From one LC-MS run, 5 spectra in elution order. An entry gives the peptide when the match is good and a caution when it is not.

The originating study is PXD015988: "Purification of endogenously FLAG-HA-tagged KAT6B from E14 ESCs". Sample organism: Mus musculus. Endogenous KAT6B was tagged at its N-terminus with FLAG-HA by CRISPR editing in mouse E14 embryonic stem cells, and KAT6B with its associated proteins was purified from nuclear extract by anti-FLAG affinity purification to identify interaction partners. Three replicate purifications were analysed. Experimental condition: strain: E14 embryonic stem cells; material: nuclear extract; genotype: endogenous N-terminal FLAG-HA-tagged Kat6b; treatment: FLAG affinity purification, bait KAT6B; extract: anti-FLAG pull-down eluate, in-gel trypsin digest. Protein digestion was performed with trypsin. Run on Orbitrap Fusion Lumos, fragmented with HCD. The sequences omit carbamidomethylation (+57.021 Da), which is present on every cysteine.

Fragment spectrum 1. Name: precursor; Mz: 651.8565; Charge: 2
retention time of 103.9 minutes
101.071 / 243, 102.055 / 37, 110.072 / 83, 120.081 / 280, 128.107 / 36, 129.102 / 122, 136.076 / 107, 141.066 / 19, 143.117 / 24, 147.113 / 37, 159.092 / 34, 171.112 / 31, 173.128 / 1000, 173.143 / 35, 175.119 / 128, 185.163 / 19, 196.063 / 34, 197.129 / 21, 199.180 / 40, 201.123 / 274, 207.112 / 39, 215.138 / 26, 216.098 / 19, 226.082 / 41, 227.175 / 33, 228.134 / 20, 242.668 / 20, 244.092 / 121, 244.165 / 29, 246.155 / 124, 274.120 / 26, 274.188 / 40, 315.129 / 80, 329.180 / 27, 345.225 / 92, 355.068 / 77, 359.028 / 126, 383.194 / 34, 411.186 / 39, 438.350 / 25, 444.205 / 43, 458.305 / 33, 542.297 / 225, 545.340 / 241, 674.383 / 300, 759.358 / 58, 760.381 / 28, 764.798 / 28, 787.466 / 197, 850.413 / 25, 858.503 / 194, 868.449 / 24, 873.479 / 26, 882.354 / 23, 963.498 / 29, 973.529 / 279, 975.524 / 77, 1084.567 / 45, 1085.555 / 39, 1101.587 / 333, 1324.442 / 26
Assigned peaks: no assignments
Interpretation: unidentified

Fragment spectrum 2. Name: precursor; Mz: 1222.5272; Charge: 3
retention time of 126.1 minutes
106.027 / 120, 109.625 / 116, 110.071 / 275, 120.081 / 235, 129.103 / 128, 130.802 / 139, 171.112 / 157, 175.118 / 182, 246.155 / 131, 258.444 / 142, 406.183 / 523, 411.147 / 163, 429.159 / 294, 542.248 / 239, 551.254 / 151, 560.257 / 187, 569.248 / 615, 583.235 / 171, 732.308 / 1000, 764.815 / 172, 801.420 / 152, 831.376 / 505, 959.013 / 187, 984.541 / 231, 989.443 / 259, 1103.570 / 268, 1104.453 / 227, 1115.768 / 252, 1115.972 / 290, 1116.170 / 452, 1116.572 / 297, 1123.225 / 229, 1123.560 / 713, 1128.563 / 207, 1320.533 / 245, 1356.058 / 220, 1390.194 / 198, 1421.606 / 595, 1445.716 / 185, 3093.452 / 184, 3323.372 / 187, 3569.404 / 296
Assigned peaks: no assignments
Interpretation: no confident match

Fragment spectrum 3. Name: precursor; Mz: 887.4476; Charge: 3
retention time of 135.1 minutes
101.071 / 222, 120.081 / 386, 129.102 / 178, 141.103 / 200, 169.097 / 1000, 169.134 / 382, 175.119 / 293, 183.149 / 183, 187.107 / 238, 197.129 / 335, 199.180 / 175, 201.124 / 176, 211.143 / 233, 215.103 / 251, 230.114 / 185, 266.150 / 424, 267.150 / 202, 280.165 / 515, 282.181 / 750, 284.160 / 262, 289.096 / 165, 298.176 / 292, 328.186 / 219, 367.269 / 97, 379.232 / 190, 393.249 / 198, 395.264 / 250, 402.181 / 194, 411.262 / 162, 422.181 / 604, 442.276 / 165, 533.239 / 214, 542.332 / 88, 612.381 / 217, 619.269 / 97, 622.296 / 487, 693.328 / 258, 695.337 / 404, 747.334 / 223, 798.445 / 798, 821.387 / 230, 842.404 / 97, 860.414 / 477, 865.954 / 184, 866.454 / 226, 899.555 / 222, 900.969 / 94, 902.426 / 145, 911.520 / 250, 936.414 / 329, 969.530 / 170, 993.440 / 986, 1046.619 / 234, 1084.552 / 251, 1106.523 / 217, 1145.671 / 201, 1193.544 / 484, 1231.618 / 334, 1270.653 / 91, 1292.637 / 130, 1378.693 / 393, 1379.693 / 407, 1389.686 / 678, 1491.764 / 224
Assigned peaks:
y1 +R: 175.119
y3 +SC: 422.181
y5 +SI: 622.296
y6 +A: 693.328
y7 +Q: 821.387
y8 +D: 936.414
y9 +G: 993.440
y10 +L: 1106.523
y11 +S: 1193.544
y12 +V: 1292.637
y13 +P: 1389.686
y13++: 695.337
internal PVS-H2O: 266.150
internal PLS-H2O: 280.165
internal PVS: 284.160
internal PLS: 298.176
internal PLSL: 411.262
imm Q: 101.071
Interpretation: (ac)-DILM(ox)TQTPLSLPVSLGDQASISCR - probable

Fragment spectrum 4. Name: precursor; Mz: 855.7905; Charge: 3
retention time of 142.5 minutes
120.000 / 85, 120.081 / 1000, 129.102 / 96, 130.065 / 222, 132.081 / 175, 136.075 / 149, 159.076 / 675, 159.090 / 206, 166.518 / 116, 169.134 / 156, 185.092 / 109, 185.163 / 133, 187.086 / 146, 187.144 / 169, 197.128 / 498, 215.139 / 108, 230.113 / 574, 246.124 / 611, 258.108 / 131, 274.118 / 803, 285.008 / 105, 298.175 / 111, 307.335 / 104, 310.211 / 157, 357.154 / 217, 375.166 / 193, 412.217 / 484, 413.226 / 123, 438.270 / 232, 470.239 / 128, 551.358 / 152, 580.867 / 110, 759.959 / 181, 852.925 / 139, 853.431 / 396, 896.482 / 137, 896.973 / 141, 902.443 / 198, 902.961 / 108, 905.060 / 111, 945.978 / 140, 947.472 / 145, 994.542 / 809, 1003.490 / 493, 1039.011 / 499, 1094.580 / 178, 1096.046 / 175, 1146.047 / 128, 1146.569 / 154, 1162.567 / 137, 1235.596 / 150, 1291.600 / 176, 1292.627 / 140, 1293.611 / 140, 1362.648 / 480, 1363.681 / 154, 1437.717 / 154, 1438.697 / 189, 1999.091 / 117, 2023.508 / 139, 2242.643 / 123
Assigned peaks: no assignments
Interpretation: no confident match

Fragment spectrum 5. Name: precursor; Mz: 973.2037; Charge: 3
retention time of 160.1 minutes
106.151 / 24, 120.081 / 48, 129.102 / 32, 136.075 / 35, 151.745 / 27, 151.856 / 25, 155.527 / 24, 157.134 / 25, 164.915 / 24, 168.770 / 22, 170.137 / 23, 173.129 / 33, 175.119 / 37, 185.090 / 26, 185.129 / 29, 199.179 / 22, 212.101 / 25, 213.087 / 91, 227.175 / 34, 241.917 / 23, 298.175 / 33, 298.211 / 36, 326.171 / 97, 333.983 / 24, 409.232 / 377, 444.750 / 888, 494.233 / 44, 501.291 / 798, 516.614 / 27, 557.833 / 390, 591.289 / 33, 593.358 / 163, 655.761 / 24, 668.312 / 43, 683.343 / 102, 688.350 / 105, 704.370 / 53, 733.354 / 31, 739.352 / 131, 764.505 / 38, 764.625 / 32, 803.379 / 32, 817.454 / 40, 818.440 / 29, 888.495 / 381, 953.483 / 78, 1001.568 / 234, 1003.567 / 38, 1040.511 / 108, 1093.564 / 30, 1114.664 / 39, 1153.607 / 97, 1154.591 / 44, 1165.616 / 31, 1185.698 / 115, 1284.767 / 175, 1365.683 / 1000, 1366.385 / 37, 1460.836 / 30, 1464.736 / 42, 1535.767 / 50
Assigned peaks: no assignments
Interpretation: unassigned